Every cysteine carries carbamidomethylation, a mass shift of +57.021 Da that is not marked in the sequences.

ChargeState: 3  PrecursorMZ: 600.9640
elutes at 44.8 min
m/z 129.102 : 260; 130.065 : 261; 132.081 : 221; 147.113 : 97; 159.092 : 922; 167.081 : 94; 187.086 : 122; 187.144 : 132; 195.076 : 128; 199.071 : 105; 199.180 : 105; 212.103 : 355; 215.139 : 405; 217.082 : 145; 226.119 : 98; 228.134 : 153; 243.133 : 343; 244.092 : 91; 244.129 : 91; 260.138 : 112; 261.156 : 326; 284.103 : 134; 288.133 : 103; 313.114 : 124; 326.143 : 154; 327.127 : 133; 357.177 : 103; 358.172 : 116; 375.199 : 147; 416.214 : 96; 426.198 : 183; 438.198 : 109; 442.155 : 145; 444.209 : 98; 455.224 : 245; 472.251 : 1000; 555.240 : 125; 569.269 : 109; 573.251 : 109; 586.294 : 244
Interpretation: IESEGGLIETWNPNNK [0.90]
Modified residues: none | Elemental formula: C78H121N21O28 | Calculated mass: 1799.8690 Da | Precursor error: +0.7 ppm | Intensity explained: 73%
Peaks accounted for: 129.10 [y1-H2O]; 147.11 [y1]; 159.09 [imm W]; 199.07 [int ES-H2O]; 212.10 [int NP]; 215.14 [a2]; 217.08 [int ES]; 228.13 [int GGL]; 243.13 [b2]; 244.09 [int EGG]; 244.13 [y2-NH3]; 260.14 [int TW-CO]; 261.16 [y2]; 288.13 [int TW]; 326.14 [int NPN]; 357.18 [int EGGL]; 358.17 [y3-NH3]; 375.20 [y3]; 455.22 [y4-NH3]; 472.25 [y4]; 555.24 [b6-H2O]; 569.27 [y5-NH3]; 573.25 [b6]; 586.29 [y5]

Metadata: The proteins were cleaved with trypsin. Fragmentation | HCD.